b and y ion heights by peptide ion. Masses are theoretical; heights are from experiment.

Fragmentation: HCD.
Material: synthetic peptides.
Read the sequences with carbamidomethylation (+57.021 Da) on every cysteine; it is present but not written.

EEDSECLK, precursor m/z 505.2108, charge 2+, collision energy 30
    147.113 : 390 (y1)
    259.092 : 70 (b2)
    260.197 : 210 (y2)
    318.655 : 40 (y5++)
    376.168 : 10 (y6++)
    420.228 : 509 (y3)
    549.270 : 430 (y4)
    636.302 : 639 (y5)
    751.329 : 999 (y6)
    880.372 : 70 (y7)

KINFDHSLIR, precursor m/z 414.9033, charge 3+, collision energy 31
    175.119 : 420 (y1)
    288.203 : 150 (y2)
    313.193 : 300 (y5++)
    370.706 : 110 (y6++)
    378.195 : 130 (b6++)
    401.287 : 350 (y3)
    444.240 : 250 (y7++)
    488.319 : 999 (y4)
    501.262 : 659 (y8++)
    557.804 : 360 (y9++)
    618.325 : 210 (b5)
    625.378 : 450 (y5)
    740.405 : 340 (y6)
    887.473 : 220 (y7)
    1001.516 : 110 (y8)

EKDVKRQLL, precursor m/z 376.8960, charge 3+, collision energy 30
    132.102 : 380 (y1)
    258.145 : 70 (b2)
    329.224 : 160 (y5++)
    373.172 : 170 (b3)
    378.758 : 999 (y6++)
    436.272 : 350 (y7++)
    499.293 : 300 (b8++)
    500.319 : 210 (y8++)
    529.346 : 250 (y4)
    657.441 : 290 (y5)

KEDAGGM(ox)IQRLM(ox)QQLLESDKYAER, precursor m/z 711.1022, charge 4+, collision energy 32
    175.119 : 791 (y1)
    258.145 : 125 (b2)
    304.162 : 83 (y2)
    333.682 : 333 (y5++)
    353.147 : 83 (b7++)
    373.172 : 208 (b3)
    375.199 : 375 (y3)
    391.196 : 125 (y6++)
    434.712 : 541 (y7++)
    444.209 : 125 (b4)
    454.888 : 83 (b12+++)
    497.575 : 125 (b13+++)
    499.233 : 250 (y8++)
    501.230 : 42 (b5)
    538.262 : 999 (y4)
    540.261 : 166 (b14+++)
    551.769 : 166 (b10++)
    555.775 : 250 (y9++)
    558.252 : 125 (b6)
    577.955 : 42 (b15+++)
    608.311 : 166 (b11++)
    612.317 : 166 (y10++)
    666.357 : 625 (y5)
    675.346 : 292 (y16+++)
    676.346 : 83 (y11++)
    681.829 : 500 (b12++)
    705.287 : 125 (b7)
    745.858 : 416 (b13++)
    781.384 : 416 (y6)
    800.067 : 166 (y20+++)
    809.887 : 541 (b14++)
    823.746 : 125 (y21+++)
    862.088 : 208 (y22+++)
    866.429 : 416 (b15++)
    868.416 : 916 (y7)
    870.435 : 125 (y14++)
    905.102 : 250 (y23+++)
    922.971 : 125 (b16++)
    997.458 : 916 (y8)
    1110.543 : 625 (y9)
    1223.627 : 125 (y10)

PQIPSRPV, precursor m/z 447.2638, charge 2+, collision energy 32
    118.086 : 10 (y1)
    215.139 : 40 (y2)
    226.119 : 789 (b2)
    278.166 : 40 (y5++)
    339.203 : 90 (b3)
    340.198 : 20 (b6++)
    371.240 : 10 (y3)
    458.272 : 30 (y4)
    555.325 : 999 (y5)
    668.409 : 430 (y6)
    796.468 : 170 (y7)